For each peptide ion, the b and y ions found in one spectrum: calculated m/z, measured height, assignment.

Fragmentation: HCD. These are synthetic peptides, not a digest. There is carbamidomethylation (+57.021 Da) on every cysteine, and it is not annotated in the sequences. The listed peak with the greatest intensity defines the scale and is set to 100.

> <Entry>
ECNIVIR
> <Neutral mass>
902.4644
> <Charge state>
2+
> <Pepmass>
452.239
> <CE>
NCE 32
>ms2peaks
> [387.2714] 100 (y3)
> [614.3984] 82 (y5)
> [288.2030] 52 (y2)
> [175.1190] 41 (y1)
> [500.3555] 34 (y4)
> [774.4291] 9 (y6)
> [290.0805] 9 (b2)
> [404.1234] 3 (b3)
> [387.7182] 2 (y6(2+))
> [517.2075] 1 (b4)
//

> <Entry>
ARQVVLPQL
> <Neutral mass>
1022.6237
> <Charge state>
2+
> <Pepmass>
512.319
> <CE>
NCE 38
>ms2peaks
> [667.4250] 100 (b6)
> [554.3409] 72 (b5)
> [668.4341] 30 (y6)
> [357.2133] 25 (y3)
> [455.2725] 23 (b4)
> [132.1019] 8 (y1)
> [260.1605] 8 (y2)
> [228.1455] 7 (b2)
> [892.5363] 7 (b8)
> [356.2041] 6 (b3)
> [277.6741] 2 (b5(2+))
> [470.2973] 2 (y4)
> [334.2161] 1 (b6(2+))
//

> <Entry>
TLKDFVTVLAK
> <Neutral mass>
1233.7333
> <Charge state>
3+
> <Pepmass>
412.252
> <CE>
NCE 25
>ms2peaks
> [531.3501] 100 (y5)
> [331.2340] 55 (y3)
> [605.3293] 48 (b5)
> [430.3024] 35 (y4)
> [218.1499] 29 (y2)
> [147.1128] 14 (y1)
> [510.8080] 14 (y9(2+))
> [704.3978] 11 (b6)
> [215.1390] 9 (b2)
> [266.1787] 9 (y5(2+))
> [458.2609] 7 (b4)
> [567.3501] 4 (y10(2+))
> [805.4454] 4 (b7)
> [403.2263] 4 (b7(2+))
> [630.4185] 3 (y6)
> [215.6548] 3 (y4(2+))
> [892.5139] 3 (y8)
> [352.7025] 2 (b6(2+))
> [303.1683] 2 (b5(2+))
> [343.2340] 1 (b3)
> [904.5139] 1 (b8)
> [777.4869] 1 (y7)
> [315.7129] 1 (y6(2+))
> [166.1206] 1 (y3(2+))
> [229.6341] 1 (b4(2+))
> [452.7606] 1 (b8(2+))
> [544.8212] 1 (b10(2+))
//

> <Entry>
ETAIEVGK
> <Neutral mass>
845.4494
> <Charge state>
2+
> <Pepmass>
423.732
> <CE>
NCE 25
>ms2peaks
> [432.2453] 100 (y4)
> [616.3665] 49 (y6)
> [545.3293] 39 (y5)
> [204.1343] 35 (y2)
> [303.2027] 31 (y3)
> [308.6869] 10 (y6(2+))
> [273.1683] 8 (y5(2+))
> [231.0975] 5 (b2)
> [717.4141] 5 (y7)
> [147.1128] 4 (y1)
> [359.2107] 3 (y7(2+))
> [302.1347] 1 (b3)
//

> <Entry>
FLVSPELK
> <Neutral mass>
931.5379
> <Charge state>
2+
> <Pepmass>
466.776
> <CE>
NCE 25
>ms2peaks
> [672.3926] 100 (y6)
> [573.3243] 59 (y5)
> [261.1598] 56 (b2)
> [785.4767] 15 (y7)
> [486.2922] 14 (y4)
> [360.2282] 6 (b3)
> [260.1969] 6 (y2)
> [393.2420] 2 (y7(2+))
> [447.2602] 1 (b4)
> [147.1128] 1 (y1)
> [389.2395] 1 (y3)
> [336.7000] 1 (y6(2+))
//

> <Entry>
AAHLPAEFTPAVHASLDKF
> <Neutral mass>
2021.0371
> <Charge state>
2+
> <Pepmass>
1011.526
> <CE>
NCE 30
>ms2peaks
> [280.1404] 100 (b3)
> [393.2245] 43 (b4)
> [1629.8271] 24 (y15)
> [1084.5786] 9 (y10)
> [817.4203] 8 (y7)
> [1332.6947] 3 (y12)
> [1185.6262] 3 (y11)
> [518.2665] 3 (b10(2+))
> [690.3569] 3 (b7)
> [815.4172] 3 (y15(2+))
> [940.4887] 3 (y17(2+))
> [609.3243] 3 (y5)
> [938.4730] 3 (b9)
> [680.3614] 2 (y6)
> [294.1812] 2 (y2)
> [1205.6313] 2 (b12)
> [871.9592] 2 (y16(2+))
> [409.2082] 2 (y3)
> [1461.7373] 2 (y13)
> [916.4887] 2 (y8)
> [1742.9113] 1 (y16)
> [561.3143] 1 (b6)
> [1532.7744] 1 (y14)
> [837.4254] 1 (b8)
> [928.9863] 1 (b18(2+))
> [490.2773] 1 (b5)
> [522.2922] 1 (y4)
> [864.9388] 1 (b17(2+))
//